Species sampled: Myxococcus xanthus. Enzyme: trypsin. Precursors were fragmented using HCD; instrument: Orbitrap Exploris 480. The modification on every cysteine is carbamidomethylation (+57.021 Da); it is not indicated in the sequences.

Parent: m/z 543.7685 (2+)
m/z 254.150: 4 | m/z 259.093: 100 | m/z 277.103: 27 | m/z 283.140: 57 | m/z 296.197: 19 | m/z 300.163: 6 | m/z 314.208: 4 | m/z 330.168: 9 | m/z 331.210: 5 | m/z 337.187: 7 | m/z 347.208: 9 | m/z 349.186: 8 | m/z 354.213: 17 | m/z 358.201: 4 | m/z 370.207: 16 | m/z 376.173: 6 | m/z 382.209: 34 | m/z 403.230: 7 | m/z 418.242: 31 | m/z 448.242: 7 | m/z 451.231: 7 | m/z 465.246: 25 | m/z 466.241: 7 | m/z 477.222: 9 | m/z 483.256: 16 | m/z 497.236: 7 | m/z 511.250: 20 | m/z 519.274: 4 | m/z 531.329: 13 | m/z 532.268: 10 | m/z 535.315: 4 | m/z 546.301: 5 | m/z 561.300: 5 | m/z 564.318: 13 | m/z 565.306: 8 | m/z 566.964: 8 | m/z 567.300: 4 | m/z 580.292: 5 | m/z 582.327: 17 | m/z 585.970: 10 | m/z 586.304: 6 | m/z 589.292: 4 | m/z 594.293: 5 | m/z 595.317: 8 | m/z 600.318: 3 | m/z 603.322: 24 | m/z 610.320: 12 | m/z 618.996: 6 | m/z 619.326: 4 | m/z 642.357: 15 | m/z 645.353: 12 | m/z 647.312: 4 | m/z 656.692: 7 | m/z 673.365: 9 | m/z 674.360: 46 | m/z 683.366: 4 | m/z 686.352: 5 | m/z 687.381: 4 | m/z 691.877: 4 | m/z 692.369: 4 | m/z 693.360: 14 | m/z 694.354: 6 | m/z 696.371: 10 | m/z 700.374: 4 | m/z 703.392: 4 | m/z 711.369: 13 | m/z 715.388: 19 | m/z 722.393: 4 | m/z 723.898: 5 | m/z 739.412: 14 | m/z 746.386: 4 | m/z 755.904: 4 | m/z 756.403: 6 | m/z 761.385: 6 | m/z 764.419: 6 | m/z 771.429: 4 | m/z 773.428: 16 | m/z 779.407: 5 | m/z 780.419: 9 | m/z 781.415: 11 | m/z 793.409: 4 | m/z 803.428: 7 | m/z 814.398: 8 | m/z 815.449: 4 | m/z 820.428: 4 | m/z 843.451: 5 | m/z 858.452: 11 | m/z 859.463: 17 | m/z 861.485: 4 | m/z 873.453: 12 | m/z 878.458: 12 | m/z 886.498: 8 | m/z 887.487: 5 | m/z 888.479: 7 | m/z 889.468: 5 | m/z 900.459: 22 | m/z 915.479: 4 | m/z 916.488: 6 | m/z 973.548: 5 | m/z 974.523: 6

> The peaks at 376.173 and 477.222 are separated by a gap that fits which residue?
The two peaks differ by 101.049; this matches threonine (T), residue mass 101.048.

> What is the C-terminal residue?
That is glutamate (E).

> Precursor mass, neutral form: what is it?
Using (m/z − 1.00728) × 2, the mass is 1085.522 Da.

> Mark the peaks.
y2 +EE = 277.10, y3 +V = 376.17, y4 +T = 477.22, b5 = 511.25, b6 +V = 610.32, b7 +T = 711.37, y2-H2O = 259.09, b7-H2O = 693.36, b8-NH3 = 793.41, a5 = 483.26, a6 = 582.33

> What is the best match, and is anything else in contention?
DLPNAVTVEE (confidence 0.99)

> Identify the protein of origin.
Mutual gliding-motility protein MglA (mglA, Q1DB04), residues 144 to 153.

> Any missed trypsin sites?
No missed cleavages.

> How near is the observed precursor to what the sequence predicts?
The error is -1.5 ppm relative to the theoretical m/z of 543.7693.

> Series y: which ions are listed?
y2, y3 and y4.